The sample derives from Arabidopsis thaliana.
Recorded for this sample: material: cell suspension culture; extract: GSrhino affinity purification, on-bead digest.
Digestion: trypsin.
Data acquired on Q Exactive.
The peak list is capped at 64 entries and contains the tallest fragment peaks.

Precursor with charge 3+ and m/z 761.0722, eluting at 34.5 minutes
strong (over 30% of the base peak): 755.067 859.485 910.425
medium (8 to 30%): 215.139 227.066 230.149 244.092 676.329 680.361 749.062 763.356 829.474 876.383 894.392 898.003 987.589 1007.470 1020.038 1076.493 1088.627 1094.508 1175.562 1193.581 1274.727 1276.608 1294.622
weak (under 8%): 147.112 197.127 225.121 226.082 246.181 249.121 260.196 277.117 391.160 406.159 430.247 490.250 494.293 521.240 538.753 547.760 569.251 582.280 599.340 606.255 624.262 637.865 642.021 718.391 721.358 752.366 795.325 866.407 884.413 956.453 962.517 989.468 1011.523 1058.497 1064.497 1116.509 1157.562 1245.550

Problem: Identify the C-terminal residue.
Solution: It is lysine (K).

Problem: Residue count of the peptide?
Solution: The peptide has 21 residues.

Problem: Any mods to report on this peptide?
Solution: Negative.

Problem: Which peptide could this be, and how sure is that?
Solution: EIDEHGNVISVTKPSNLSTLK [99%]

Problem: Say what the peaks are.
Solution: 755.067 = prec-H2O(3+); 859.485 = y8; 1020.038 = y19(2+); 829.474 = y16(2+); 680.361 = y19(3+); 894.392 = b8; 898.003 = y17(2+); 1088.627 = y10; 1007.470 = b9; 230.149 = int TK; 215.139 = a2; 1274.727 = y12; 1076.493 = b10-H2O; 1294.622 = b12; 1175.562 = b11-H2O; 1276.608 = b12-H2O; 1094.508 = b10; 876.383 = b8-H2O; 1193.581 = b11; 987.589 = y9; 147.112 = y1; 538.753 = b10-H2O(2+); 494.293 = y9(2+); 430.247 = y8(2+); 642.021 = y18(3+); 962.517 = y18(2+); 637.865 = y12(2+); 795.325 = b7; 989.468 = b9-H2O; 624.262 = b5; 547.760 = b10(2+); 260.196 = y2; 225.121 = b2-H2O; 606.255 = b5-H2O